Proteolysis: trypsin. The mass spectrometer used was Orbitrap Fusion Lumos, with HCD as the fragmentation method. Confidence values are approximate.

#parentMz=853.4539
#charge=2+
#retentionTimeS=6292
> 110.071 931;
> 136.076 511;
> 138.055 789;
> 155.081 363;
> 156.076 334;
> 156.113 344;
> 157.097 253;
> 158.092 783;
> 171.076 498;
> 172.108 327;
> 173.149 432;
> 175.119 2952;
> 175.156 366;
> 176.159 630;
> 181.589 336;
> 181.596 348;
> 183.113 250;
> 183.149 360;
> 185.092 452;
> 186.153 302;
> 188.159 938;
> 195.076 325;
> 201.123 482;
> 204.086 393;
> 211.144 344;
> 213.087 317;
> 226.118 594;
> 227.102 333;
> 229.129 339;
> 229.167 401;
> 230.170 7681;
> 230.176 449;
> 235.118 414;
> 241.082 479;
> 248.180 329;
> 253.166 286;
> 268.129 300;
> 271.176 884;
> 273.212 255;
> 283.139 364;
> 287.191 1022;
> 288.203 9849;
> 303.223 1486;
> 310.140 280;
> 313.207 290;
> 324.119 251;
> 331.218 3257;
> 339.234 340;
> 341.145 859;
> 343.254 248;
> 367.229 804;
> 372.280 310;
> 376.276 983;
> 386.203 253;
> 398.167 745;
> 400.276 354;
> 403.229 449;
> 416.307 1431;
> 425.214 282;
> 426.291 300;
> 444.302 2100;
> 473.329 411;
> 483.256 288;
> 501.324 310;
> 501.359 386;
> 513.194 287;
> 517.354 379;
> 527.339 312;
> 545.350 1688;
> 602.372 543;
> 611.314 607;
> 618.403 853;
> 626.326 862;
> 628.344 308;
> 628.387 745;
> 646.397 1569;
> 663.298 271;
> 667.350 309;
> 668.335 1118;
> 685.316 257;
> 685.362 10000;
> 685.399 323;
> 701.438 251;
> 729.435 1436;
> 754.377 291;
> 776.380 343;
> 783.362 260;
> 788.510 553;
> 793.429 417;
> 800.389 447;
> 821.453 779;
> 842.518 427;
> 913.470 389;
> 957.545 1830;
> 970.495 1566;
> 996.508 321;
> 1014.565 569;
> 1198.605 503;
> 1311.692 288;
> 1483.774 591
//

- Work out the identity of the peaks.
  y1 +R at 175.119, y2 +L at 288.203, y3 +D at 403.229, y5 +PQ at 628.344, y6 +G at 685.362, y7 +D at 800.389, y8 +I at 913.470, b1 +(+229.16)-T at 331.218, b2 +I at 444.302, b3 +T at 545.350, b4 +T at 646.397, b5 +M(+15.99) at 793.429, y1-NH3 at 158.092, y2-NH3 at 271.176, y3-NH3 at 386.203, y5-NH3 at 611.314, y6-H2O at 667.350, y6-NH3 at 668.335, y7-NH3 at 783.362, y9-CH4SO at 996.508, y11-CH4SO at 1198.605, y12-CH4SO at 1311.692, b2-H2O at 426.291, b3-H2O at 527.339, b4-H2O at 628.387, b5-CH4SO at 729.435, b6-CH4SO at 842.518, b7-CH4SO at 957.545, b8-CH4SO at 1014.565, a1 at 303.223, a2 at 416.307, a3 at 517.354, a4 at 618.403, precursor-CH4SO^2 at 821.453, GP internal at 155.081, PQ internal at 226.118, GPQ internal at 283.139, PQD internal at 341.145, DGPQ internal at 398.167, intact tag at 230.170

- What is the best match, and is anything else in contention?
  (+229.16)-TITTM(+15.99)IDGPQDLR (confidence 99%)

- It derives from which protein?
  Tenascin XB (TNXB, K7GRK7), residues 828 to 840 (shared; other genes: 11).

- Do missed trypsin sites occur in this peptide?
  None present.

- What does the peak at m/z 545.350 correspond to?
  That's b3 at m/z 545.350, in other words the first 3 residues (TIT), charge 1+.

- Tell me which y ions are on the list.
  y1, y2, y3, y5, y6, y7 and y8.